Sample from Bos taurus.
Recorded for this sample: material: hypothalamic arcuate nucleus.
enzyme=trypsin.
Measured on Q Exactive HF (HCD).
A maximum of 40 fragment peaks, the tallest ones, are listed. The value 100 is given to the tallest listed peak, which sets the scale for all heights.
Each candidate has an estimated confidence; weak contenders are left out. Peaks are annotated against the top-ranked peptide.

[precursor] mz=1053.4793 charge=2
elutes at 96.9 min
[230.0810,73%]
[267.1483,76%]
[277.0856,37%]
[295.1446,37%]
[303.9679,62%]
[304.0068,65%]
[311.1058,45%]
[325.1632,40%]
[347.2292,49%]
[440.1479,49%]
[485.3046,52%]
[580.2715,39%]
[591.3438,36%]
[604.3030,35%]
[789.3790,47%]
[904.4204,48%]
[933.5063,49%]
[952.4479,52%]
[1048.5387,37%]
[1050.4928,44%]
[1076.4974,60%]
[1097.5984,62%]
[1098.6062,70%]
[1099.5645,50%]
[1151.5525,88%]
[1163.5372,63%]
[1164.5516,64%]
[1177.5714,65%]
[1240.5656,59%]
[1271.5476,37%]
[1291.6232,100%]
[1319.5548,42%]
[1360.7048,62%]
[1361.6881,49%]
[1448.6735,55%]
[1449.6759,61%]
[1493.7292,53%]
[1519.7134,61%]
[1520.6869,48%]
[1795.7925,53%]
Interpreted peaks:
347.2292 y(3) +SLK
591.3438 y(5) +IM
933.5063 y(9)
1048.5387 y(10) +D
1177.5714 y(11) +E
1291.6232 y(12) +N
1519.7134 y(14) +DL
311.1058 b(2) +YM[+15.9949]
440.1479 b(3) +E
First choice: YM[+15.9949]EFDLNEDGGIDIMSLK
Reliability: 99%
Chemical formula: C91H140N20O33S2 | Calculated monoisotopic mass: 2104.9333 Da | Mass error: +5.1 ppm | Explained intensity: 23% | Backbone bonds with an ion: 9 of 17 | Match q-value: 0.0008 | Species: Bos taurus | Observed mass: 2104.944 Da | Order taken from the database: Y1-M2, D5-L6, G10-D13, I14-M15, S16-K18